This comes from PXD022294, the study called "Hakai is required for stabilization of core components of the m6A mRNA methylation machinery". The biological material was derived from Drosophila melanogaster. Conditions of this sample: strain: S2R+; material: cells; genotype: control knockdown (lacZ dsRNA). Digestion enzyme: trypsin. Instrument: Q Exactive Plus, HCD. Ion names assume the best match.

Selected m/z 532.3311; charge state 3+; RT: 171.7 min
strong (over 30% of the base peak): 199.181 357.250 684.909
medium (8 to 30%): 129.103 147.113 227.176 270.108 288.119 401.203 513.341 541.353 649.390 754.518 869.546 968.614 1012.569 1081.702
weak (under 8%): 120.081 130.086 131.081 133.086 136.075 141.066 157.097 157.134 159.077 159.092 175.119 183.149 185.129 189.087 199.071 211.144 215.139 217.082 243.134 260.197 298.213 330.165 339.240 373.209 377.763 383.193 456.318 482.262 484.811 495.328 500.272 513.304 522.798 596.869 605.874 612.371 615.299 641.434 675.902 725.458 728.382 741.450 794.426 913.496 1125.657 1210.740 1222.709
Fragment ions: 147.113 -> y(1); 260.197 -> y(2); 357.250 -> y(3); 456.318 -> y(4); 513.341 -> y(5); 641.434 -> y(6); 754.518 -> y(7); 377.763 -> y(7)(2+); 869.546 -> y(8); 968.614 -> y(9); 484.811 -> y(9)(2+); 1081.702 -> y(10); 541.353 -> y(10)(2+); 1210.740 -> y(11); 605.874 -> y(11)(2+); 649.390 -> y(12)(2+); 684.909 -> y(13)(2+); 741.450 -> y(14)(2+); 227.176 -> b(2); 298.213 -> b(3); 129.103 -> y(1)-H2O; 130.086 -> y(1)-NH3; 339.240 -> y(3)-H2O; 596.869 -> y(11)-H2O(2+); 675.902 -> y(13)-H2O(2+); 199.181 -> a(2); 131.081 -> internal AS-CO; 141.066 -> internal AS-H2O; 157.097 -> internal GV; 157.134 -> internal IA-CO; 159.077 -> internal AS; 183.149 -> internal PL-CO; 185.129 -> internal IA; 189.087 -> internal SE-CO; 199.071 -> internal SE-H2O; 211.144 -> internal PL; 215.139 -> internal EL-CO; 217.082 -> internal SE; 243.134 -> internal EL; 270.108 -> internal ASE-H2O; 288.119 -> internal ASE; 330.165 -> internal SEL; 401.203 -> internal IASE
Plausible peptides:
1. LIASELVDLKGVPLK: high, 99%
Formula: C74H131N17O21 | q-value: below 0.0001 | Residues the ladder does not order: none